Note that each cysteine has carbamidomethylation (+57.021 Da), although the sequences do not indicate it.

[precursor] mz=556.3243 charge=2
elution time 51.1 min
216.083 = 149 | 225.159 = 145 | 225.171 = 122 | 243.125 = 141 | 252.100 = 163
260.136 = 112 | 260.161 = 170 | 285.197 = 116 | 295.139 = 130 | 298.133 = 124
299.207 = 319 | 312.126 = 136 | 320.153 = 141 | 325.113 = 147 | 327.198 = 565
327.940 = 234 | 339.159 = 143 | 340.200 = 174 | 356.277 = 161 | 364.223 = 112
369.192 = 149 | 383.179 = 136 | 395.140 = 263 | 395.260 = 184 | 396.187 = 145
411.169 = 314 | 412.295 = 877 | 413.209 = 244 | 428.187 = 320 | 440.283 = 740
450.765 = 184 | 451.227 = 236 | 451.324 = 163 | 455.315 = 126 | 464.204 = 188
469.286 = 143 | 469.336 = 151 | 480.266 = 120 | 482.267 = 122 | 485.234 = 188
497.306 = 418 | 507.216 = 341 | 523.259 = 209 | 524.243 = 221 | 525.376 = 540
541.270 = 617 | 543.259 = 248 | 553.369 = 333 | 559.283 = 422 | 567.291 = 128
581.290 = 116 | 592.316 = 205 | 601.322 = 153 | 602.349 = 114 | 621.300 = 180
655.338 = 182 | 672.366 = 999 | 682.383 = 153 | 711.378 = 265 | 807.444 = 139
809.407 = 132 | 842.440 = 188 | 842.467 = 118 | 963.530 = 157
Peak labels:
y2 +QI 260.161
y6 559.283
y7 +L 672.366
y9 +GI 842.467
b4 327.198
b5 +I 440.283
b6 +L 553.369
y5-NH3 485.234
y7-NH3 655.338
b11-NH3 963.530
a4 299.207
a6 525.376
Call: GVIGILGGANQI, 75%
Precursor neutral mass: 1110.634 Da

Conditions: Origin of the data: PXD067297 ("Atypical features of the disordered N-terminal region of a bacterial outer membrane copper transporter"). Sampled organism(s): Caulobacter vibrioides NA1000. Recorded for this sample: strain: NA1000; medium: PYE. Digestion was done with trypsin. Acquisition instrument: timsTOF Pro.